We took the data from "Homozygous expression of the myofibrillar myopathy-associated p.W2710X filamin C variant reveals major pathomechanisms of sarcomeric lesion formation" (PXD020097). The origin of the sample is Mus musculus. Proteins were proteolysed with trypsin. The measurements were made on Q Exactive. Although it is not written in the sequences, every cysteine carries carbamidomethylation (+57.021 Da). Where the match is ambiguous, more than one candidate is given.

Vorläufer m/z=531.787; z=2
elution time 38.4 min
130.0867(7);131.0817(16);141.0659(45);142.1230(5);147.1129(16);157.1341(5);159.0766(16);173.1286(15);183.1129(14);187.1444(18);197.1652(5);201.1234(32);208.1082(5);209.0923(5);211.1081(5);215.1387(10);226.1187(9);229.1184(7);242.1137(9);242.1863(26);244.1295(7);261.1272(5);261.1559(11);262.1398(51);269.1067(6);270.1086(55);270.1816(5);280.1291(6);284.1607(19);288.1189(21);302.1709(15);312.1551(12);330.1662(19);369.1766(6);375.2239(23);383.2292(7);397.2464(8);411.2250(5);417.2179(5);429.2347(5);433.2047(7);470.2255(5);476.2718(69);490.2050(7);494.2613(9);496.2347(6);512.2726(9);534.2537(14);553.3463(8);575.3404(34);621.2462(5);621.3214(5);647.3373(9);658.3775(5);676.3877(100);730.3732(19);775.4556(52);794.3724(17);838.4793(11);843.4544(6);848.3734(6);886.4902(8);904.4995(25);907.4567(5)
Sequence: GTEVTVTIDK (confident)
Modifications: none
Monoisotopic mass: 1061.5605 Da
Matched intensity: 73%
Bonds covered: 8 of 9
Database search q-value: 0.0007
Protein: Myomesin-3 (Myom3, A2ABU4)
Precursor neutral mass: 1061.559 Da
Fragment matches: y1-17 at 130.0867, a2 at 131.0817, b2-18 at 141.0659, y1 at 147.1129, b2 at 159.0766, int VT-28 at 173.1286, int VT-18 at 183.1129, int TI-28 at 187.1444, int VT at 201.1234, int EV-18 at 211.1081, int TI at 215.1387, int EV at 229.1184, y2-18 at 244.1295, y2 at 262.1398, b3-18 at 270.1086, int TVT-18 at 284.1607, b3 at 288.1189, int TVT at 302.1709, int TEV-18 at 312.1551, int TEV at 330.1662, b4-18 at 369.1766, y3 at 375.2239, int EVTV at 429.2347, b5-18 at 470.2255, y4 at 476.2718, y5 at 575.3404, y6-18 at 658.3775, y6 at 676.3877, y7 at 775.4556, y8-18 at 886.4902, y8 at 904.4995